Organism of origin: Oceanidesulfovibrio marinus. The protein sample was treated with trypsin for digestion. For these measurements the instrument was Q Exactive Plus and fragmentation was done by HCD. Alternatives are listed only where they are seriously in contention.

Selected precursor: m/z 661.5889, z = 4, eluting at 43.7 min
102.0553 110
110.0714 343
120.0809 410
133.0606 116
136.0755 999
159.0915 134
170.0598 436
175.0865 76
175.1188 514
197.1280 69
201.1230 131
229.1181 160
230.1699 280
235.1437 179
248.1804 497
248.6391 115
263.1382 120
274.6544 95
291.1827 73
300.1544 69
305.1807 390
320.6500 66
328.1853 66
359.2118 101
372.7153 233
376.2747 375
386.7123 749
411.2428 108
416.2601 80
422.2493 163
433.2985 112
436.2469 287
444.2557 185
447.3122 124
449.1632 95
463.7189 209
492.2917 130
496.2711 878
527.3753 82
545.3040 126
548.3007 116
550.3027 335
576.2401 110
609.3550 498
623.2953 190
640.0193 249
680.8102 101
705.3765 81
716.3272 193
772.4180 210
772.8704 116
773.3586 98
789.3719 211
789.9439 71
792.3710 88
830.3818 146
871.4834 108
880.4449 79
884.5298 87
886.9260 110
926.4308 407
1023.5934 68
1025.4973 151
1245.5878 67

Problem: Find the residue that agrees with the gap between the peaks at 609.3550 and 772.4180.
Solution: A gap of 163.0630 fits tyrosine (Y), residue mass 163.0633.

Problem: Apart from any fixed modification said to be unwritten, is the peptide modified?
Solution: Yes. Reportable: a TMT 6/10/11-plex tag on the N-terminus.

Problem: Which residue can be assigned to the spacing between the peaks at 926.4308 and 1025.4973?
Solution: That is a gap of 99.0665, so it matches valine (V) (residue mass 99.0684).

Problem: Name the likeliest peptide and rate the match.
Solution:
1. [+229.1629]-EHIYVLDLADGYVHEDEAAVR	0.99

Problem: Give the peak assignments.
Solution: y1 (175.12); y4 (416.26); y5 (545.30); y7 (789.37); y8 (926.43); y8^2+ (463.72); y9 (1025.50); y11 (1245.59); y11^2+ (623.30); y12^2+ (680.81); y13^2+ (716.33); y14^2+ (772.87); y15^2+ (830.38); y16^2+ (886.93); b1 (359.21); b2 (496.27); b2^2+ (248.64); b3 (609.36); b3^2+ (305.18); b4 (772.42); b4^2+ (386.71); b5 (871.48); b5^2+ (436.25); b7^2+ (550.30); LD-CO internal (201.12); LD internal (229.12); YV-CO internal (235.14); YV internal (263.14); DLA internal (300.15); VLD internal (328.19); Imm-E (102.06); Imm-H (110.07); Imm-Y (136.08); tag ion (230.17)

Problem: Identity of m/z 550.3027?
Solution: The m/z 550.3027 peak is b7^2+, meaning the first 7 residues (EHIYVLD), charge 2+.

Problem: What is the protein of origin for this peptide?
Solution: Molybdopterin molybdenumtransferase (E8L03_11875, A0ABX6NIR8), residues 51 to 71; the same sequence is also encoded elsewhere (other genes: 1).